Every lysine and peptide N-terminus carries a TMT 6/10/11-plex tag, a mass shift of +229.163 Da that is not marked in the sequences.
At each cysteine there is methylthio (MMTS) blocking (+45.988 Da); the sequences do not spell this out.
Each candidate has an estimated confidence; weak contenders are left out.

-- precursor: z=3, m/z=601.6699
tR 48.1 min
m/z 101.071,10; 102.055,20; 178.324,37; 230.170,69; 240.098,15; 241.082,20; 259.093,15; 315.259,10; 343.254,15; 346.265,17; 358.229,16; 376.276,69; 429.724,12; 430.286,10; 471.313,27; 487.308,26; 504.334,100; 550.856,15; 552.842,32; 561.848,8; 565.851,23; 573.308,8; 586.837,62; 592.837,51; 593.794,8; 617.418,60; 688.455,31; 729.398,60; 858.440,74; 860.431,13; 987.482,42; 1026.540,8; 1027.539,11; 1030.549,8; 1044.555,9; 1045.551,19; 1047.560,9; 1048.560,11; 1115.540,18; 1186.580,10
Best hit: QLEEEQ(+0.98)QALQK
Probability correct: 95%
Next best: none in contention
Calculated monoisotopic mass: 1801.9827 Da
Precursor error: +2.8 ppm
Share of listed intensity explained: 62%
Cleavages seen: 9 of 10
Neutral mass: 1801.988 Da
Order not fixed by the main ion series: none
Identified fragments:
101.071 → immonium Q
102.055 → immonium E
230.170 → cleaved tag
241.082 → int. EE-H2O
259.093 → int. EE
358.229 → b1
376.276 → y1
471.313 → b2
487.308 → y2-NH3
504.334 → y2
617.418 → y3
688.455 → y4
729.398 → b4
858.440 → b5
987.482 → b6
1115.540 → b7
1186.580 → b8

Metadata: The origin of the sample is Mus musculus. Recorded for this sample: strain: C57BL/6J; material: quadriceps muscle; extract: TiO2 phosphopeptide enrichment (acetyl-lysine flow-through); sex: male; mixed groups: young, aged, aged + Corylin, pooled reference. The protease used was trypsin. Instrument: Orbitrap Fusion Lumos.